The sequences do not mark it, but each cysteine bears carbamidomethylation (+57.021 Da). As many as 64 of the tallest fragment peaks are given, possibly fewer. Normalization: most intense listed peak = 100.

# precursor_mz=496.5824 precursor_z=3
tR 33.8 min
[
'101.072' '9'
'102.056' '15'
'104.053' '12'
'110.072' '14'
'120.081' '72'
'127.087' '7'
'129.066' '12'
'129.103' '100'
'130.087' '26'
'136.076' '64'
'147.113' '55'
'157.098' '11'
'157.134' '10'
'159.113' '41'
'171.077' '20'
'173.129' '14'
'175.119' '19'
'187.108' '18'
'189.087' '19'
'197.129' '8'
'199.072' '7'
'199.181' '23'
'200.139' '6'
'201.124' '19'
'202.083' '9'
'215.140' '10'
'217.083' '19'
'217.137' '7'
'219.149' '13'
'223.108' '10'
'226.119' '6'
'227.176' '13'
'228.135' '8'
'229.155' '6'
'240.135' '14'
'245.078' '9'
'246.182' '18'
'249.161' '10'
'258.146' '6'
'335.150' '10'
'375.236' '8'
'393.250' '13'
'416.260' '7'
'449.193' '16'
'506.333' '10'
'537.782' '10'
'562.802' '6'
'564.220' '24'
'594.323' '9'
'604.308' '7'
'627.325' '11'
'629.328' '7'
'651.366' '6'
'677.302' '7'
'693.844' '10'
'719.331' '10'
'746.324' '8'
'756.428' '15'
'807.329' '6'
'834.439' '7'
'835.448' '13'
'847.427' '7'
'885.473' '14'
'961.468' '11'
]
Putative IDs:
- TDEEKESYLFVK (very strong, 99%)
Mods: none | Monoisotopic mass: 1486.7191 Da | Share of listed intensity explained: 49% | Bond coverage: 8 of 11
What each peak is: 102.056 [immonium E]; 120.081 [immonium F]; 129.103 [y1-H2O]; 130.087 [y1-NH3]; 136.076 [immonium Y]; 147.113 [y1]; 189.087 [a2]; 197.129 [y3++]; 199.072 [b2-H2O]; 217.083 [b2]; 229.155 [y2-NH3]; 246.182 [y2]; 375.236 [y3-H2O]; 393.250 [y3]; 506.333 [y4]; 562.802 [y9-H2O++]; 627.325 [y10-H2O++]; 693.844 [y11++]; 756.428 [y6]; 885.473 [y7]

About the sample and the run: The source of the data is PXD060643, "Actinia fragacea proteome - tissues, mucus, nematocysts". The analysed material came from Actinia fragacea. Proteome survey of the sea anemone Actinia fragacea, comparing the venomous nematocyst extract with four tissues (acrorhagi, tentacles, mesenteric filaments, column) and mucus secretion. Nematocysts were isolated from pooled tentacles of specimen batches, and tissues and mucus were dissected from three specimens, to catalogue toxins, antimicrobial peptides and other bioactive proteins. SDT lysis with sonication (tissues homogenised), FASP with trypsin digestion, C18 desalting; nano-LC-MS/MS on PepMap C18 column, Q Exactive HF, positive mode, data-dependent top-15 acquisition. Sample details: extract: SDT buffer protein extract, trypsin digest. Digested with trypsin. Acquisition: HCD on Q Exactive HF.